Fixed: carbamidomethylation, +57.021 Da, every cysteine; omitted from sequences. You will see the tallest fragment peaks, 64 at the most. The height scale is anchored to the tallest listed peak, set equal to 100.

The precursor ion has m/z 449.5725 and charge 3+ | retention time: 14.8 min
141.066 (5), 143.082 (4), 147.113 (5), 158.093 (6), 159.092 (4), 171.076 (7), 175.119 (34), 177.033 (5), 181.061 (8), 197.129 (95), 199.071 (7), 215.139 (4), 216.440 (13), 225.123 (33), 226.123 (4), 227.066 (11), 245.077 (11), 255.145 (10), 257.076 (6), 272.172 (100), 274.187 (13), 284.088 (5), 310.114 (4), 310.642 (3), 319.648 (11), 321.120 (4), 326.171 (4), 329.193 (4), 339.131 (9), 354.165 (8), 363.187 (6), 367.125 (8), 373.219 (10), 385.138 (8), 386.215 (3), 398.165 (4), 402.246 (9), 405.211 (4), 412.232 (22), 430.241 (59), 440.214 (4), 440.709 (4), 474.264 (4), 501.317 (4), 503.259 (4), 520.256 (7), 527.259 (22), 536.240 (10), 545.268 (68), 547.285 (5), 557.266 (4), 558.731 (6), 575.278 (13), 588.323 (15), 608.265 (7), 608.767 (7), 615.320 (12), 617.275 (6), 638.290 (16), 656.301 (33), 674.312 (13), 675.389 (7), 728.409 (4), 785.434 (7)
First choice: ERTSTPSSVQVR, probability 90%
Modified residues: none
Calculated monoisotopic mass: 1345.6950 Da
Precursor error: +0.5 ppm
Share of listed intensity explained: 10%
Cleavages seen: 5 of 11
Protein match: Apoptotic chromatin condensation inducer 1 (ACIN1, A0ABI0NNR2)
Residues: 689-700
Precursor neutral mass: 1345.696 Da
Order taken from the database: E1-T5, P6-S8
Ions assigned:
y1-NH3: 158.093
y1: 175.119
y2: 274.187
y3: 402.246
y4: 501.317
a5: 547.285
b5-H2O: 557.266
b5: 575.278

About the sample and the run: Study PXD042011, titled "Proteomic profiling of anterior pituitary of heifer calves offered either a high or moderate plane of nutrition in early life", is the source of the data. Derived from Bos taurus. Sample conditions: material: anterior pituitary; time: 21 weeks of age. Proteins were proteolysed with trypsin. Note that the data were acquired on Q Exactive HF with HCD fragmentation.